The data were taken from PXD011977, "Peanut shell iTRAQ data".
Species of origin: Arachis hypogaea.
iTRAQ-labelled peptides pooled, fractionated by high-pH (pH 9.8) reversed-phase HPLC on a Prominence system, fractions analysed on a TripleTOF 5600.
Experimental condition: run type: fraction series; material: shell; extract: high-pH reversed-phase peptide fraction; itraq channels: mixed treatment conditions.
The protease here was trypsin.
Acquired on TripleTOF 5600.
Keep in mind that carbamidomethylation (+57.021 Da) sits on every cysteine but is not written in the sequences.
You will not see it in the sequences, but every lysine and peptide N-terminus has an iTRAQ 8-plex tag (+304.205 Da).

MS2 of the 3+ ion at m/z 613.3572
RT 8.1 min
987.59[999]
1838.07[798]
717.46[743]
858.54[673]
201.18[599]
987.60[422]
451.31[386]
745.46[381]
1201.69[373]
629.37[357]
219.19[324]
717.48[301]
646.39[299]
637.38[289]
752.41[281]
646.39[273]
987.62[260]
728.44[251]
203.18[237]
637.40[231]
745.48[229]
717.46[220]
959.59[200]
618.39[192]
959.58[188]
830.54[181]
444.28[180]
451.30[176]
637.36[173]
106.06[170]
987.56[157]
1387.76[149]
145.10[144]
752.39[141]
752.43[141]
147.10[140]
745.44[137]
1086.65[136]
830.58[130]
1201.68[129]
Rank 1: RGQVLEVDGEK
Reliability: firm
PTMs: only the fixed ones | Formula: C65[13C]14H136N22[15N]2O25 | Precursor error: -1.1 ppm | Explained intensity: 46% | Backbone bonds with an ion: 7 of 10 | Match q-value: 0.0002 | Observed mass: 1837.050 Da | Order taken from the database: R1-Q3, G9-E10
Ions assigned:
* 451.31 = y1
* 618.39 = a3
* 629.37 = b3-NH3
* 637.38 = y3
* 646.39 = b3
* 717.46 = a4
* 728.44 = b4-NH3
* 745.46 = b4
* 752.41 = y4
* 858.54 = b5
* 959.59 = a6
* 987.59 = b6
* 1086.65 = b7
* 1201.68 = b8
* 1387.76 = b10